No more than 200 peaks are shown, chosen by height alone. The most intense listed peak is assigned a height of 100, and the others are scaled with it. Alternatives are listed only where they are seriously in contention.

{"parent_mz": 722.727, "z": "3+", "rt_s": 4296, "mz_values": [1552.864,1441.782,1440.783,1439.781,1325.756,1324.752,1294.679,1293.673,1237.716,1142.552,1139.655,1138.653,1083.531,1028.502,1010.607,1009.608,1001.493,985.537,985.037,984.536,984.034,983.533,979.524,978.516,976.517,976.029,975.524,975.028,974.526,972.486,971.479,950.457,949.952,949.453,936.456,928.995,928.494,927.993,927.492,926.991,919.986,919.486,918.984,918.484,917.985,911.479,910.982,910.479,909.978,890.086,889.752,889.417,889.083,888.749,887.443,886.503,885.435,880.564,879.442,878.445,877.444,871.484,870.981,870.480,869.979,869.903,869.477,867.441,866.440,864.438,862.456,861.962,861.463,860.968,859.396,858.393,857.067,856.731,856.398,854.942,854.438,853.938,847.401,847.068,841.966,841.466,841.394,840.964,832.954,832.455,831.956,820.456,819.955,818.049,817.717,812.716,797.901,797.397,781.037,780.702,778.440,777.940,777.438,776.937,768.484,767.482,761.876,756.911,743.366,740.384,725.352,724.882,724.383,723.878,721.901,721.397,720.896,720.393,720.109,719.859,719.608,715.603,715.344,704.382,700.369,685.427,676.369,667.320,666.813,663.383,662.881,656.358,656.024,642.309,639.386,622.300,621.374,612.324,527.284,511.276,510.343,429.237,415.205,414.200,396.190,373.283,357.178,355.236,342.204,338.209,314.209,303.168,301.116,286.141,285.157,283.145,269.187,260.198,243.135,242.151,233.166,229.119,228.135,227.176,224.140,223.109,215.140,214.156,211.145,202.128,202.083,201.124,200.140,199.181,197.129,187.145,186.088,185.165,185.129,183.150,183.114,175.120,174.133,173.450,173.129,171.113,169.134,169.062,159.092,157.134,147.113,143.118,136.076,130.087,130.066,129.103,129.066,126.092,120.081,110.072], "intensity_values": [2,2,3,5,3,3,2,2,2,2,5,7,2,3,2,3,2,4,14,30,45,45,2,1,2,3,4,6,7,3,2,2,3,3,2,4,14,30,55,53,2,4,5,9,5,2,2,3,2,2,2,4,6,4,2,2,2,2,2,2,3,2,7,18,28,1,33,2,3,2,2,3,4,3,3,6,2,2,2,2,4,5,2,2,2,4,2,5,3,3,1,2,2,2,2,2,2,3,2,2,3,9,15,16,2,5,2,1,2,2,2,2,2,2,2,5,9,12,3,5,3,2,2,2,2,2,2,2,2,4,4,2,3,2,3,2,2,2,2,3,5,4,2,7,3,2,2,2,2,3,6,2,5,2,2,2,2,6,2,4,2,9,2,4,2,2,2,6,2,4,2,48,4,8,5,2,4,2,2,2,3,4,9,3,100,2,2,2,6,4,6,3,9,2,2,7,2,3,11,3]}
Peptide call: SLLDGQIDSVEEIKEHLIK [confident]
Modified residues: none
Intensity explained: 75%
Backbone bonds with an ion: 17 of 18
Order not fixed by the main ion series: S1-L2
Matched peaks:
- imm(H), 110.072
- y1-H2O, 129.103
- y1-NH3, 130.087
- y1, 147.113
- a2, 173.129
- a2 iso1, 174.133
- b2-H2O, 183.114
- int(GQ), 186.088
- y3^2, 187.145
- int(LL-CO), 199.181
- b2, 201.124
- b2 iso1, 202.128
- int(QI-CO), 214.156
- int(EI-CO), 215.140
- int(LL), 227.176
- int(LD), 229.119
- int(QI), 242.151
- int(EI), 243.135
- y2, 260.198
- int(LDG), 286.141
- int(DGQ), 301.116
- b3, 314.209
- int(LLD), 342.204
- int(QID), 357.178
- y3, 373.283
- int(LDGQ), 414.200
- int(LDGQ) iso1, 415.205
- b4, 429.237
- y4, 510.343
- y5-H2O, 621.374
- y5, 639.386
- y17^3, 656.024
- y17^3 iso1, 656.358
- y11^2, 662.881
- y11^2 iso1, 663.383
- y12^2, 720.393
- y12^2 iso1, 720.896
- y12^2 iso2, 721.397
- y12^2 iso3, 721.901
- y6, 767.482
- y6 iso1, 768.484
- y13^2, 776.937
- y13^2 iso1, 777.438
- y13^2 iso2, 777.940
- y13^2 iso3, 778.440
- y14-H2O^2, 831.956
- y14-NH3^2, 832.455
- y14-NH3^2 iso1, 832.954
- y14^2, 840.964
- y14^2 iso1, 841.466
- y14^2 iso2, 841.966
- y15-NH3^2, 860.968
- y15-NH3^2 iso1, 861.463
- y15-NH3^2 iso2, 861.962
- y15-NH3^2 iso3, 862.456
- y15^2, 869.477
- y15^2 iso1, 869.979
- y15^2 iso2, 870.480
- y15^2 iso3, 870.981
- y7, 880.564
- y16-H2O^2, 917.985
- y16-NH3^2, 918.484
- y16-NH3^2 iso1, 918.984
- y16-NH3^2 iso2, 919.486
- y16-NH3^2 iso3, 919.986
- y16^2, 926.991
- y16^2 iso1, 927.492
- y16^2 iso2, 927.993
- y16^2 iso3, 928.494
- y17-H2O^2, 974.526
- y17-H2O^2 iso1, 975.028
- y17-H2O^2 iso2, 975.524
- y17-H2O^2 iso3, 976.029
- y17^2, 983.533
- y17^2 iso1, 984.034
- y17^2 iso2, 984.536
- y17^2 iso3, 985.037
- y8, 1009.608
- y8 iso1, 1010.607
- y9, 1138.653
- y9 iso1, 1139.655
- y10, 1237.716
- y11, 1324.752
- y11 iso1, 1325.756
- y12, 1439.781
- y12 iso1, 1440.783
- y12 iso2, 1441.782
- y13, 1552.864

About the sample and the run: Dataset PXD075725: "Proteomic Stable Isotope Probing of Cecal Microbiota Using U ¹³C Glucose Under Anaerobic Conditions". Proteins extracted from anaerobic cultures, FASP trypsin digestion (30 kDa filters), desalted; 1 µg peptides on XSelect CSH C18 nanoLC, 90 min gradient, Orbitrap Fusion DDA, HCD MS2 at 30,000 resolution, 5 m/z isolation window. enzyme=trypsin. Mass spectrometer: Orbitrap Fusion Lumos. Fragmentation method: HCD.